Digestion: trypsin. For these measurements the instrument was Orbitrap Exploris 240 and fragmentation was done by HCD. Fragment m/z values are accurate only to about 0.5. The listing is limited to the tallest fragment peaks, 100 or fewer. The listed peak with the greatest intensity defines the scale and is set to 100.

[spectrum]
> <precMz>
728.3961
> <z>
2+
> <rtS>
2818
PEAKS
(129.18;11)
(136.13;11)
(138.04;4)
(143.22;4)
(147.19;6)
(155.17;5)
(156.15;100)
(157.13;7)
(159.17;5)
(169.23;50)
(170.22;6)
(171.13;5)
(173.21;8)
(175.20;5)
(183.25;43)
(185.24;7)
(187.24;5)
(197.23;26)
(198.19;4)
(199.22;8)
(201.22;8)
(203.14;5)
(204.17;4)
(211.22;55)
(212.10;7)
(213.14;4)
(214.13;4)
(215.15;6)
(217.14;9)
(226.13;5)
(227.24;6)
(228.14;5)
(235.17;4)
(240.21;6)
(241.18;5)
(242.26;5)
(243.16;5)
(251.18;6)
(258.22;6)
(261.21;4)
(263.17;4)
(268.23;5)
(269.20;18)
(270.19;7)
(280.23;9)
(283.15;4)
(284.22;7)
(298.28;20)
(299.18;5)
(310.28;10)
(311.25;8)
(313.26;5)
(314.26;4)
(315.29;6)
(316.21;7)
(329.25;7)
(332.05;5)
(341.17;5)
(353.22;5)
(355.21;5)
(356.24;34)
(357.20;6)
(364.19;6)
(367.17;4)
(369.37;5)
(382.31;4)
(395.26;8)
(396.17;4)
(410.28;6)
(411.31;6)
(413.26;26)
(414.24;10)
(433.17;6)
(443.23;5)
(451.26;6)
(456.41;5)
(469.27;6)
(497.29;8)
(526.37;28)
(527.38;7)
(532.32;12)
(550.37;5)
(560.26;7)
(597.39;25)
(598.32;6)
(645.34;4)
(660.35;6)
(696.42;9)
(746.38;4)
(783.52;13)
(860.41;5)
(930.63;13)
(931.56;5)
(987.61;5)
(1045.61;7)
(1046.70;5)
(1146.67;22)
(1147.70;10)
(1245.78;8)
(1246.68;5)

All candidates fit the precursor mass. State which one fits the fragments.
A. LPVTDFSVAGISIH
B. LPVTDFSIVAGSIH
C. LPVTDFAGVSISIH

A: LPVTDFSVAGISIH.

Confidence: near certain
Fragment assignments: {"156.15": "y1", "269.20": "y2", "356.24": "y3", "469.27": "y4", "597.39": "y6", "696.42": "y7", "783.52": "y8", "1045.61": "y10", "1146.67": "y11", "1245.78": "y12", "211.22": "b2", "310.28": "b3", "987.61": "b10", "251.18": "y2-18", "183.25": "a2", "645.34": "a6", "526.37": "b5 or y5", "930.63": "y9 or b9", "357.20": "y3 isotope", "598.32": "y6 isotope", "1046.70": "y10 isotope", "1147.70": "y11 isotope", "1246.68": "y12 isotope"}